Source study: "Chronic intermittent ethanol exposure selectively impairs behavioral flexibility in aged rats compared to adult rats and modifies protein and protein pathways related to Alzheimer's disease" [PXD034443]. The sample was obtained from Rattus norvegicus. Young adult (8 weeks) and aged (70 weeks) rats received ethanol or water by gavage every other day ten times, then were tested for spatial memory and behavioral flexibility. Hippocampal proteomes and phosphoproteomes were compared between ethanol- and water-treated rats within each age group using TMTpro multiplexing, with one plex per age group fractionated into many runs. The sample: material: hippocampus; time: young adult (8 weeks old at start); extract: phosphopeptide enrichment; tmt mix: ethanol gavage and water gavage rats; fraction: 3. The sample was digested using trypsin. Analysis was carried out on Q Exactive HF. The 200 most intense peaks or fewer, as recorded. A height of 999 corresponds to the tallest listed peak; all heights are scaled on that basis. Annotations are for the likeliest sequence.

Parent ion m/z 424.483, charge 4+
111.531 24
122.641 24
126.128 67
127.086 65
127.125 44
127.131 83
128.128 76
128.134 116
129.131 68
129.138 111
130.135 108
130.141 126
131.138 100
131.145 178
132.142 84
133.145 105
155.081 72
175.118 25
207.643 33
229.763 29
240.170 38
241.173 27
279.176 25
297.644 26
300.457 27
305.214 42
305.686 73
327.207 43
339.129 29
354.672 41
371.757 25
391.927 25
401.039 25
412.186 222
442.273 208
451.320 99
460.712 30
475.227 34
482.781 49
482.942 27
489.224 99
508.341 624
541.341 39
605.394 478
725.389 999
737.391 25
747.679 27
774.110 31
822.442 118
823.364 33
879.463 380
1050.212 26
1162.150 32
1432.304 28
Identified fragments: 126.128 -> reporter, 127.086 -> int. PG-CO, 127.125 -> reporter, 127.131 -> reporter, 128.128 -> reporter, 128.134 -> reporter, 129.131 -> reporter, 129.138 -> reporter, 130.135 -> reporter, 130.141 -> reporter, 131.138 -> reporter, 131.145 -> reporter, 132.142 -> reporter, 133.145 -> reporter, 155.081 -> int. PG, 305.214 -> intact tag, 305.686 -> b3-H3PO4++, 354.672 -> b3++, 412.186 -> b4++, 442.273 -> b1+, 451.320 -> y1+, 460.712 -> b5++, 489.224 -> b6++, 508.341 -> y2+, 541.341 -> b2+, 605.394 -> y3+, 725.389 -> b4-H3PO4+, 822.442 -> b5-H3PO4+, 823.364 -> b4+, 879.463 -> b6-H3PO4+
Top candidate: [TMTpro]-HVS[Phospho]DPGLPGK[TMTpro] 0.99
Modified residues: a TMTpro tag on the N-terminus, phosphorylation on S3 and a TMTpro tag on K10
Chemical formula: C60[13C]14H122N15[15N]4O23P
Cleavages seen: 9 of 9
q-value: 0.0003
Protein match: Voltage-gated inwardly rectifying potassium channel KCNH7 (Kcnh7, O54852)
Species: Rattus norvegicus
Observed mass: 1693.903 Da